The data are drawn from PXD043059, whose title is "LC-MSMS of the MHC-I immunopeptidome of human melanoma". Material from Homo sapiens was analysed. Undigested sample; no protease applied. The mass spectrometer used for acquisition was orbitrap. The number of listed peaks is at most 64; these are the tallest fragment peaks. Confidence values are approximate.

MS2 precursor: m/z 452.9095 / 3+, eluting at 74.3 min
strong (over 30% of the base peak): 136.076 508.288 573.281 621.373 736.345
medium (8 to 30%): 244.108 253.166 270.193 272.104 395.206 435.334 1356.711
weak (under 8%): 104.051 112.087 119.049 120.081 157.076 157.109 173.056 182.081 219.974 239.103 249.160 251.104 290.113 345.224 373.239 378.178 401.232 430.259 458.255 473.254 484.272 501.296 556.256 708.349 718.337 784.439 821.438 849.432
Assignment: RLMGDYLLRGY [99%]
Modifications: none
Elemental formula: C61H97N17O16S
Share of listed intensity explained: 84%
Bonds covered: 9 of 10
Organism: Homo sapiens
Observed mass: 1355.707 Da
Explained peaks: 182.08 y1+ +Y; 239.10 y2+ +G; 395.21 y3+ +R; 508.29 y4+ +L; 621.37 y5+ +L; 784.44 y6+ +Y; 270.19 b2+ +RL; 401.23 b3+ +M; 458.26 b4+ +G; 573.28 b5+ +D; 736.35 b6+ +Y; 849.43 b7+ +L; 378.18 y3-NH3+; 253.17 b2-NH3+; 556.26 b5-NH3+; 718.34 b6-H2O+; 373.24 a3+; 430.26 a4+; 708.35 a6+; 821.44 a7+; 1356.71 parent+; 173.06 internal-GD; 104.05 imm(M); 112.09 imm(R-NH3); 136.08 imm(Y)